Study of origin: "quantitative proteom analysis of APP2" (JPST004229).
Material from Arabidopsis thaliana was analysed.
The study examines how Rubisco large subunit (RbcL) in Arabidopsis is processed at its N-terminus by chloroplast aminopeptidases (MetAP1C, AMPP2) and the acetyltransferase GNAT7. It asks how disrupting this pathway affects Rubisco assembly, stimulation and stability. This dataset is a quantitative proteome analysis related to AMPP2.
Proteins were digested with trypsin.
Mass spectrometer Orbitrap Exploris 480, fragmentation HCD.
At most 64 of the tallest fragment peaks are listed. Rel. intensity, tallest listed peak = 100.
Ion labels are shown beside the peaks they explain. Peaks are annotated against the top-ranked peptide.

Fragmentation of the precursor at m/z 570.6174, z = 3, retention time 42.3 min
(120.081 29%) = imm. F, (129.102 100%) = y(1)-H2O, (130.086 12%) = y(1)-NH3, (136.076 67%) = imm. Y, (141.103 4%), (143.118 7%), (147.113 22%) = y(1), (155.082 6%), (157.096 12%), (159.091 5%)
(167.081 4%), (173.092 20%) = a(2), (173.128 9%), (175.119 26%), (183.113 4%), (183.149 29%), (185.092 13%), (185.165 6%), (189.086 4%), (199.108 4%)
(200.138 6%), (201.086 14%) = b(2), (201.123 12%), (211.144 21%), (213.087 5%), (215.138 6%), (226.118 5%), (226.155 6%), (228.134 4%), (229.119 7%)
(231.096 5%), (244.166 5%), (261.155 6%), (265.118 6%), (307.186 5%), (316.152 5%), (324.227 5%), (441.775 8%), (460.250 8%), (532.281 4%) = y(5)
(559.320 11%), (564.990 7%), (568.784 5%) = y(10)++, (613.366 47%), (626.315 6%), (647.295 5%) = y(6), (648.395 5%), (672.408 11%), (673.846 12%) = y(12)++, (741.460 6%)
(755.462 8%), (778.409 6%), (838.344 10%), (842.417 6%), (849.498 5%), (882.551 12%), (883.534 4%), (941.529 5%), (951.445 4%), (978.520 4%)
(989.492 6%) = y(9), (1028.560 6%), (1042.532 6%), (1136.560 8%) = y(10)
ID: AEYPIFDKVDVNGDK
Chance of being right: 0.99
Modifications: none
Chemical formula: C77H116N18O26
Mass error: -0.3 ppm
Order taken from the database: A1-E2, P4-I5, D7-V9, V11-D14